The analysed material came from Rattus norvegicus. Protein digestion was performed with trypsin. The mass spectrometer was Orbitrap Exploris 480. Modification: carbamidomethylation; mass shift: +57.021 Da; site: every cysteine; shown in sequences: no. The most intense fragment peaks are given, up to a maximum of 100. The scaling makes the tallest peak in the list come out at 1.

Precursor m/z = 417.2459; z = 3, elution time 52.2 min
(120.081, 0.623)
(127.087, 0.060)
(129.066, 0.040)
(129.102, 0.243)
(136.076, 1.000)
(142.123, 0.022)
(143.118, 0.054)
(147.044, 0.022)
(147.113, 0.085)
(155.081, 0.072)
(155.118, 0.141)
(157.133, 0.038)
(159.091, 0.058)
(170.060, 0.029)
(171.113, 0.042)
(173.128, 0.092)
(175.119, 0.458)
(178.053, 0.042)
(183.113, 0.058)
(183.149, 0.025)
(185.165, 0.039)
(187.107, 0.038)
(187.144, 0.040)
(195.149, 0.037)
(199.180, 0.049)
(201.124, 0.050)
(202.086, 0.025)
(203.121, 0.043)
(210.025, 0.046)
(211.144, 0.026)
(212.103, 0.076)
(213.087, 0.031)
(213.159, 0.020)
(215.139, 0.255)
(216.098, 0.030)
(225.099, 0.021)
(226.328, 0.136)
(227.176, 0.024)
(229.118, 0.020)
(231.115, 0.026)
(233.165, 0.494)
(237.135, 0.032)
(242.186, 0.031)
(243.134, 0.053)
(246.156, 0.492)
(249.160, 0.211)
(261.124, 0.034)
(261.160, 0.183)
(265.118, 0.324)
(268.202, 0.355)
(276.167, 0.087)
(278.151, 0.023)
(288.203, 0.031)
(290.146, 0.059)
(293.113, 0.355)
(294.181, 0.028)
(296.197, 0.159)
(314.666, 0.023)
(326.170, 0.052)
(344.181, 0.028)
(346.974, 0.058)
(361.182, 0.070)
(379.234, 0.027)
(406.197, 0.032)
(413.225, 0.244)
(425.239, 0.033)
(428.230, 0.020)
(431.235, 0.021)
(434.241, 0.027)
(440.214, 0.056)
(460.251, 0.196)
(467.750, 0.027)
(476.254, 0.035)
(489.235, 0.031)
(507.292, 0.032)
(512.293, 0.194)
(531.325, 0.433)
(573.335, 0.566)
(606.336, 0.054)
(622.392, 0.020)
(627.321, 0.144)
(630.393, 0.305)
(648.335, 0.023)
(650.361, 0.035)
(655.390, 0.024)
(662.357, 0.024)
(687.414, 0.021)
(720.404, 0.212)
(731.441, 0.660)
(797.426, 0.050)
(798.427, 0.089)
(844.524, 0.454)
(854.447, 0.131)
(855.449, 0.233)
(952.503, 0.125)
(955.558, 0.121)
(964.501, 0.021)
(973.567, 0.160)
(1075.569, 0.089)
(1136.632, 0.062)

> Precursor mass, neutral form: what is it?
1248.716 Da, where the mass equals 3 times (m/z − 1.00728).

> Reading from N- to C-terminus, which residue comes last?
R, that is, arginine.

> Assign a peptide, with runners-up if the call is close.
{"IYELTVLKDR": "good"}

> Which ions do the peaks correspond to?
Imm-Y 136.08; y1+ 175.12; a2+ 249.16; y2+ 290.15; int ELT-H2O 326.17; int ELT 344.18; b3+ 406.20; y4+ 531.33; y5+ 630.39; y6+ 731.44; y7+ 844.52; y8-H2O+ 955.56; y8+ 973.57; y9+ 1136.63

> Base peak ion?
That's Imm-Y at m/z 136.076, in other words the immonium ion of tyrosine.

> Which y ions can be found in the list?
y1, y2, y4, y5, y6, y7, y8 and y9.

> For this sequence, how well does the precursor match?
+6.5 ppm, based on a calculated m/z of 417.2432.